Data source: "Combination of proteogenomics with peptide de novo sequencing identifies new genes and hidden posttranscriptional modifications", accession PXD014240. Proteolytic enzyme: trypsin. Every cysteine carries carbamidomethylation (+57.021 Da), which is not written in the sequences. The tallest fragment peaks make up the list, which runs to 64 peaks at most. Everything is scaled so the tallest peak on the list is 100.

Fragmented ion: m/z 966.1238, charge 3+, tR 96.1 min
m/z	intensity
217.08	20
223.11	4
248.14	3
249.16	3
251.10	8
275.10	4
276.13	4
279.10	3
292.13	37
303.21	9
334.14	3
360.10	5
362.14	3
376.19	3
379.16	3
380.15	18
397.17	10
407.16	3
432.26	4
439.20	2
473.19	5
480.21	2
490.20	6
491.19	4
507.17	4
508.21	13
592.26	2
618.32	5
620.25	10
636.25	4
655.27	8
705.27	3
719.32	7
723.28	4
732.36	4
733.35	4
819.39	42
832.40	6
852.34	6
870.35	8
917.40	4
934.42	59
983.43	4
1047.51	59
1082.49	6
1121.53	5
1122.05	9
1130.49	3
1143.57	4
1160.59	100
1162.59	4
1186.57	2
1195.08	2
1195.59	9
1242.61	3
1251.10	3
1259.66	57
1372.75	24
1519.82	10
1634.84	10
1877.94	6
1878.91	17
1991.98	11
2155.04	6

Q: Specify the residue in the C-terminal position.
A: R (arginine).

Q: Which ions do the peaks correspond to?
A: 217.08 = b2; 223.11 = internal SY-CO; 248.14 = internal QF-CO; 251.10 = internal SY; 276.13 = internal QF; 279.10 = internal DY; 292.13 = internal YQ; 303.21 = y2; 360.10 = internal DED; 362.14 = b3-H2O; 376.19 = internal DFL; 380.15 = b3; 407.16 = internal DYQ; 432.26 = y3; 439.20 = internal YQF; 473.19 = internal IDED; 490.20 = b4-H2O; 507.17 = internal DEDF; 508.21 = b4; 618.32 = y5; 655.27 = b5; 732.36 = y6; 819.39 = y7; 917.40 = y8-NH3; 934.42 = y8; 1047.51 = y9; 1143.57 = y10-NH3; 1160.59 = y10; 1186.57 = y20-NH3++; 1195.08 = y20++; 1242.61 = y11-NH3; 1259.66 = y11; 1372.75 = y12; 1519.82 = y13; 1634.84 = y14; 1878.91 = y16; 1991.98 = y17; 2155.04 = y18

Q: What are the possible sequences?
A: TDYQFSYIDEDFLVLIDSNGEEKR (99%)

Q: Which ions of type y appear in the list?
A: y2, y3, y5, y6, y7, y8, y9, y10, y11, y12, y13, y14, y16, y17, y18 and y20.